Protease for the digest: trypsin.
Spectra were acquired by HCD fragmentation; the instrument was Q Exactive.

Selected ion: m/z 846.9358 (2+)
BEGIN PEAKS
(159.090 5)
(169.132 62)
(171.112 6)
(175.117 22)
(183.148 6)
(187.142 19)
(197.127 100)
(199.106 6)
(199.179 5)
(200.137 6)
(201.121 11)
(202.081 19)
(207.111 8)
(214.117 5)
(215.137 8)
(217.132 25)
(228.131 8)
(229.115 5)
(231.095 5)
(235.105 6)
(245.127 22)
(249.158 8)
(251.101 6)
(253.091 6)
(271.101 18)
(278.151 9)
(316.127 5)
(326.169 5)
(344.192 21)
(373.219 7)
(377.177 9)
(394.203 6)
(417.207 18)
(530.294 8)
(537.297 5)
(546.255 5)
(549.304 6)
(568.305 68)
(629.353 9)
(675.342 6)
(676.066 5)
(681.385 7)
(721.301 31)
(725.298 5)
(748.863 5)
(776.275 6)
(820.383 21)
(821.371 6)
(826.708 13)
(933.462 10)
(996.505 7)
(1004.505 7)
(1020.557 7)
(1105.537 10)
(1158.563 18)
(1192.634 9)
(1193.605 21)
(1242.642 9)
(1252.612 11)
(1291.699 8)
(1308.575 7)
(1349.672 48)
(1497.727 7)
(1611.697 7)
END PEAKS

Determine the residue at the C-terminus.
It is lysine (K).

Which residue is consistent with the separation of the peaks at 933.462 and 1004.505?
Measured gap 71.043 versus residue mass 71.037: a match to alanine (A).

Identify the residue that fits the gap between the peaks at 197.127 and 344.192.
The peaks are 147.065 apart, matching phenylalanine (F) with residue mass 147.068.

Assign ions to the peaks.
y2 = 278.151 | y6 = 721.301 | y7 = 820.383 | y8 = 933.462 | y9 = 1004.505 | y10 = 1105.537 | y11 = 1252.612 | y12 = 1349.672 | y12^2+ = 675.342 | y13^2+ = 748.863 | b2 = 197.127 | b3 = 344.192 | a2 = 169.132 | internal-PFTA = 417.207 | internal-PFTAI = 530.294

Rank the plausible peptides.
#1 PVFPFTAIVGQEEMK (confidence 0.99)

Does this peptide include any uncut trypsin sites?
The peptide contains none.

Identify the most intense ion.
The annotation at m/z 197.127 is b2, which stands for the first 2 residues (PV), charge 1+.

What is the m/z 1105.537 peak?
m/z 1105.537 is identified as y10, representing the last 10 residues (TAIVGQEEMK), charge 1+.